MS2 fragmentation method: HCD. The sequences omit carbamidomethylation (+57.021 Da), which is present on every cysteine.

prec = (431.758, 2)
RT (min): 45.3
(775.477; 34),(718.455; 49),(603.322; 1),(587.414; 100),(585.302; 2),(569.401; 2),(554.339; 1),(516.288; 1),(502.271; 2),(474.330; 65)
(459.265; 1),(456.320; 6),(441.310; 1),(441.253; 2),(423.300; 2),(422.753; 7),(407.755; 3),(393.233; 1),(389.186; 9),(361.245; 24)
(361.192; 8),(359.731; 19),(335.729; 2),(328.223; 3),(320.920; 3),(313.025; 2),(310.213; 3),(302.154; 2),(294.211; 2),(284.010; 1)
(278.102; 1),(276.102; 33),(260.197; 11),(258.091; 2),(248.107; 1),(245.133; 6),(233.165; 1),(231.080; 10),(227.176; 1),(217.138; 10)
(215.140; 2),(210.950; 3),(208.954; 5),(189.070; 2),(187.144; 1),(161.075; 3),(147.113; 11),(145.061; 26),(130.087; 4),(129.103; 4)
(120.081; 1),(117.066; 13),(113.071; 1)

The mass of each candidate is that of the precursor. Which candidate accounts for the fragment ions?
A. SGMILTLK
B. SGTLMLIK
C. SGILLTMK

Best fit: A
Matching b and y ions: 14 for A, 7 for B and 5 for C.

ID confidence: 99%
Peak labels: 587.414 (y5), 474.330 (y4), 718.455 (y6), 775.477 (y7), 276.102 (b3), 145.061 (b2), 361.245 (y3), 359.731 (y6(2+)), 117.066 (a2), 147.113 (y1), 260.197 (y2), 217.138 (int. MI-28), 389.186 (b4), 361.192 (a4), 422.753 (parent-18(2+)), 245.133 (int. MI), 456.320 (y4-18), 130.087 (y1-17), 129.103 (y1-18), 328.223 (int. ILT), 310.213 (int. ILT-18), 161.075 (int. GM-28), 502.271 (b5), 189.070 (int. GM), 294.211 (y5(2+)), 569.401 (y5-18), 302.154 (int. GMI), 258.091 (b3-18), 215.140 (int. LT), 248.107 (a3), 459.265 (int. MILT), 227.176 (int. IL), 603.322 (b6), 187.144 (int. LT-28), 441.310 (int. ILTL)